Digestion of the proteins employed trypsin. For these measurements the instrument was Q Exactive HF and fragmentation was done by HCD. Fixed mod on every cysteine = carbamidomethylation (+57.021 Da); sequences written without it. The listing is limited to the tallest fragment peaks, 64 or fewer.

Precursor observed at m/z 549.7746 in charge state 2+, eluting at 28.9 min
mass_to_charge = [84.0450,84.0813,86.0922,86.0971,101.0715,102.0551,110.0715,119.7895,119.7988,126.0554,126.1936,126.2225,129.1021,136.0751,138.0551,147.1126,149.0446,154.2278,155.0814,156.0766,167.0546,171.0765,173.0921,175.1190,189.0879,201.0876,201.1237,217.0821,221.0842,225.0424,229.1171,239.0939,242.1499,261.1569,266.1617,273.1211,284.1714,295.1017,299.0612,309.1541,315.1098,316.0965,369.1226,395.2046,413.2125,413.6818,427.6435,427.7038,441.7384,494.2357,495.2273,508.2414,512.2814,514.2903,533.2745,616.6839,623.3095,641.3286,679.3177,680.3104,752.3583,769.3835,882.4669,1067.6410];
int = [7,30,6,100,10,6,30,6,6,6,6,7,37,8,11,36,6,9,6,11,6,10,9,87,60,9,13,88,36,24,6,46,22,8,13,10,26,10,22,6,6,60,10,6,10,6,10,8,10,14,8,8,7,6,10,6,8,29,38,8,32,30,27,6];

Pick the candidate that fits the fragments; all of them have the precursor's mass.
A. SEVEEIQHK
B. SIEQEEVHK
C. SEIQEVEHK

It's C: SEIQEVEHK. Count the b and y ions that match: 5 for A, 6 for B and 9 for C.

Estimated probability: 0.99
Annotation:
86.0971: Imm-L/I
217.0821: b2+
189.0879: a2+
129.1021: y1-H2O+
147.1126: y1+
752.3583: y6-NH3+
110.0715: Imm-H
84.0813: Imm-K-NH3
769.3835: y6+
641.3286: y5+
882.4669: y7+
284.1714: y2+
242.1499: internal IQ
266.1617: y2-H2O+
201.1237: internal EV-CO
441.7384: y7++
101.0715: Imm-Q
413.2125: y3+
623.3095: y5-H2O+
512.2814: y4+
84.0450: Imm-E-H2O
102.0551: Imm-E
229.1171: internal EV
395.2046: y3-H2O+